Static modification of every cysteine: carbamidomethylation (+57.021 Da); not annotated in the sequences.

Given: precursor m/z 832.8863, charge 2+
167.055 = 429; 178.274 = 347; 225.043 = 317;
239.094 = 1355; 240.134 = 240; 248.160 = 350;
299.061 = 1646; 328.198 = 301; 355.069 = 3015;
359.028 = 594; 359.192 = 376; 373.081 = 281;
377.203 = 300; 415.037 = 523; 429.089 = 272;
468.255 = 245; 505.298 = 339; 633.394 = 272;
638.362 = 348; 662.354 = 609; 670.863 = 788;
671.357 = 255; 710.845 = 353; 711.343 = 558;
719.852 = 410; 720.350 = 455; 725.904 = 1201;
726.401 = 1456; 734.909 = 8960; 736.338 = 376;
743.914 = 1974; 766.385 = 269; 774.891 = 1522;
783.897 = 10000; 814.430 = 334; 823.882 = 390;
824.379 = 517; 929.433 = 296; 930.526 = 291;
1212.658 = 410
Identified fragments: 240.13 b2-NH3+; 248.16 y2+; 328.20 b3+; 359.19 y3-H2O+; 377.20 y3+; 468.26 b5-H3PO4+; 505.30 y4+; 633.39 y5+; 638.36 b7-H3PO4+; 710.85 b13-H3PO4++; 711.34 b13-H3PO4++ 13C; 719.85 y13-H3PO4++; 720.35 y13-H3PO4++ 13C; 736.34 b7+; 783.90 p-H3PO4++; 823.88 p-H2O++; 824.38 p-NH3++; 929.43 y7+; 930.53 y8-H3PO4+
Match: KQAS(ph)AAVS(ph)EKKETK - confident, 99%
Modified residues: phosphorylation on S4 and phosphorylation on S8 | Formula: C63H115N19O29P2 | Precursor mass error: -0.2 ppm | Order not shown by the fragments: K1-A3, S4-V7, S8-E9, T13-K14

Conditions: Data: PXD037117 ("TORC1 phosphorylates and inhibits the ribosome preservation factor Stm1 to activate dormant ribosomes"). The study covers Saccharomyces cerevisiae and Homo sapiens. Sample conditions: extract: phosphopeptides (Fe(III)-IMAC enrichment). Measurements were performed with Orbitrap Fusion Lumos as the instrument.